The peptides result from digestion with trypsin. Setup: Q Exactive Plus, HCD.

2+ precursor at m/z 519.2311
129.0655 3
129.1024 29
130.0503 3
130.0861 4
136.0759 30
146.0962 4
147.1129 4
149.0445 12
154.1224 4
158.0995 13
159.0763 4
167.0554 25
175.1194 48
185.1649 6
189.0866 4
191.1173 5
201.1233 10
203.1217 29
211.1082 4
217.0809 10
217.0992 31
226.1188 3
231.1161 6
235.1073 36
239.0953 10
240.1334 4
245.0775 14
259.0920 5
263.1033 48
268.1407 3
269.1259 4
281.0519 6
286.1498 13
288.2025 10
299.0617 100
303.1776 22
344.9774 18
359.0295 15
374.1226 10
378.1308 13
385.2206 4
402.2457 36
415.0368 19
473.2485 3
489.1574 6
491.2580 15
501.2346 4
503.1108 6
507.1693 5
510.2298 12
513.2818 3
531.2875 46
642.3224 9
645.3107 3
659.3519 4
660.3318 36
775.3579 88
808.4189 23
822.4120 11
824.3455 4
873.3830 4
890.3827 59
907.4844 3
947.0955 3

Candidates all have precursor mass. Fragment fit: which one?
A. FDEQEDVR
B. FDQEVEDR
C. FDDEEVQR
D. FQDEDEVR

Final answer: C, FDDEEVQR.

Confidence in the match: 0.99
Fragment assignments: 175.1194 (y1 +R), 303.1776 (y2 +Q), 402.2457 (y3 +V), 531.2875 (y4 +E), 660.3318 (y5 +E), 775.3579 (y6 +D), 890.3827 (y7 +D), 263.1033 (b2 +FD), 378.1308 (b3 +D), 507.1693 (b4 +E), 286.1498 (y2-NH3), 385.2206 (y3-NH3), 513.2818 (y4-H2O), 642.3224 (y5-H2O), 489.1574 (b4-H2O), 235.1073 (a2), 510.2298 (precursor-H2O^2), 217.0809 (int(DE-CO)), 245.0775 (int(DE)), 259.0920 (int(EE)), 374.1226 (int(DEE))